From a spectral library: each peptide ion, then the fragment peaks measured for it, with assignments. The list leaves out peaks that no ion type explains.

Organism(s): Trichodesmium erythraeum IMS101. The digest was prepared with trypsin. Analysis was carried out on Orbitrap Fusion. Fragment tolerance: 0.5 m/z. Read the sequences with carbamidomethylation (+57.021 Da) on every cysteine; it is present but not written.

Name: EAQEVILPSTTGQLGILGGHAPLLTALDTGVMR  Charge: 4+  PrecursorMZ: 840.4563
> picco 311.1: 2961 b3-18
> picco 329.2: 2031 b3
> picco 440.2: 3723 b4-18
> picco 458.2: 2878 b4
> picco 462.3: 2239 y4
> picco 539.3: 3430 b5-18 or y10(2+)
> picco 557.3: 4922 b5
> picco 558.3: 1549 b5+i
> picco 563.3: 8828 y5
> picco 564.3: 2827 y5+i
> picco 670.4: 4136 b6
> picco 671.3: 1930 b6+i
> picco 678.3: 6924 y6
> picco 679.4: 2385 y6+i
> picco 783.4: 2654 b7
> picco 791.4: 6216 y7
> picco 792.4: 3035 y7+i
> picco 862.4: 4653 y8
> picco 947.0: 2935 y19(2+)
> picco 963.5: 4656 y9
> picco 964.5: 2319 y9+i
> picco 1003.5: 1544 y20(2+)
> picco 1076.6: 1964 y10
> picco 1286.7: 10000 y12
> picco 1287.6: 8579 y12+i
> picco 1289.1: 1631 y26(2+)
> picco 1357.7: 2454 y13
> picco 1358.7: 2062 y13+i
Probability correct: 0.99

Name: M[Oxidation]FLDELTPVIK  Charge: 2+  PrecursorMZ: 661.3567
> picco 147.1: 2015 y1
> picco 260.1: 2090 y2
> picco 267.1: 6812 a2
> picco 295.1: 2827 b2
> picco 408.2: 3435 b3
> picco 456.3: 10000 y4
> picco 557.3: 3374 y5
> picco 799.5: 3420 y7
> picco 914.5: 4170 y8
> picco 915.5: 1743 y8+i
> picco 1027.6: 2573 y9
Probability correct: 0.99

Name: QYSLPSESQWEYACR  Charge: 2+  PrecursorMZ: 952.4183
> picco 264.1: 1975 a2
> picco 292.1: 1617 b2
> picco 335.1: 1517 y2
> picco 361.2: 3188 b3-18
> picco 379.1: 2012 b3
> picco 406.1: 1232 y3
> picco 569.3: 3218 y4
> picco 698.3: 1565 y5
> picco 884.3: 1921 y6
> picco 1099.4: 2874 y8
> picco 1394.5: 1354 y11-18
> picco 1412.5: 10000 y11
Probability correct: 0.99